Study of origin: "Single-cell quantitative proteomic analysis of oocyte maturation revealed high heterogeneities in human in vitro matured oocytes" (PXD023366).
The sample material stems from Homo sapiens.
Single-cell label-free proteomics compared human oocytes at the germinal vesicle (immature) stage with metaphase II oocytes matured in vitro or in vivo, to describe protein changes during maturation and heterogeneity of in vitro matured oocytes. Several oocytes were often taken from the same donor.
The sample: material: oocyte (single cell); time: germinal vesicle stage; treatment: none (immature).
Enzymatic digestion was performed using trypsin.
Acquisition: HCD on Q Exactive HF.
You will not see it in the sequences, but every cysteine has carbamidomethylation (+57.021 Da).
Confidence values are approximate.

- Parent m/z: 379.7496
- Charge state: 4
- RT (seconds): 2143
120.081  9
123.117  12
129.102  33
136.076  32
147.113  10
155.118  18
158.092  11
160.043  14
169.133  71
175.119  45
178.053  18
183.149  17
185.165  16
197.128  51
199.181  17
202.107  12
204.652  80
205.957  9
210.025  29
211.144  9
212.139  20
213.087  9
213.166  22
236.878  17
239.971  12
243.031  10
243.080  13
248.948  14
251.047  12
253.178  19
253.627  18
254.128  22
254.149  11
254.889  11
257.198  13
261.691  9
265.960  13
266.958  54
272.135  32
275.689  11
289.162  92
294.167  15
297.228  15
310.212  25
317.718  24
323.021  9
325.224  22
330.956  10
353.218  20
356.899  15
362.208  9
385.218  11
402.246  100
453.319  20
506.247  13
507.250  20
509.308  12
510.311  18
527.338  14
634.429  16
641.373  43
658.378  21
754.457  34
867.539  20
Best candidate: KKPVPVLLGS[-18.0106]LLNR 85%
Mods: dehydration on S10 | Calculated mass: 1514.9661 Da | Precursor error: +2.1 ppm | Protein: NACHT, LRR and PYD domains-containing protein 2 (NLRP2, Q9NX02) | Taxon: Homo sapiens
Ions assigned:
129.102,b2^2+
158.092,y1-NH3
175.119,y1
257.198,b2
272.135,y2-NH3
275.689,b5^2+
289.162,y2
310.212,int PVL
325.224,b6^2+
353.218,int LLGS[-18.0106]
385.218,y3-NH3
402.246,y3
453.319,b4
641.373,y6
754.457,y7
867.539,y8